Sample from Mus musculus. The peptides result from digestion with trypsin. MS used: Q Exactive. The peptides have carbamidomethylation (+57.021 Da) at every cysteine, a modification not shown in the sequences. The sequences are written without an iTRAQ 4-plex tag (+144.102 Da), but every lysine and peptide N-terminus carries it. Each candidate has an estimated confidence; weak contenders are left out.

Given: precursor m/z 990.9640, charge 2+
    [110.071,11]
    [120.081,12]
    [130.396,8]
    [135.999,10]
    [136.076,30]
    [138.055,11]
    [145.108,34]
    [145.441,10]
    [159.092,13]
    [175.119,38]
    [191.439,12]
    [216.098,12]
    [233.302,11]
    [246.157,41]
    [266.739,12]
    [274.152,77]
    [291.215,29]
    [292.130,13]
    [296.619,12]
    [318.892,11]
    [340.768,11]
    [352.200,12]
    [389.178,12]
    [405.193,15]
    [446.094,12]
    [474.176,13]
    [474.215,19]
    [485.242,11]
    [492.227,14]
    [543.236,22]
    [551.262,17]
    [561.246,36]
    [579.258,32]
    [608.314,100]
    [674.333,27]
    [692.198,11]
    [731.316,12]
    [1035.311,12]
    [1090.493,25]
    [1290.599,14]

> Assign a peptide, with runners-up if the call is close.
EMSSLQAGYFDSQFAR
Confidence: high

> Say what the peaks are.
ion	m/z
y1+	175.12
y2+	246.16
y5+	608.31
y9+	1090.49
b1+	274.15
b2+	405.19
b3+	492.23
b4+	579.26
b3-H2O+	474.22
b4-H2O+	561.25
b5-H2O+	674.33
a4+	551.26
SQ internal	216.10
AGY internal	292.13
imm. F	120.08
imm. Y	136.08
intact tag	145.11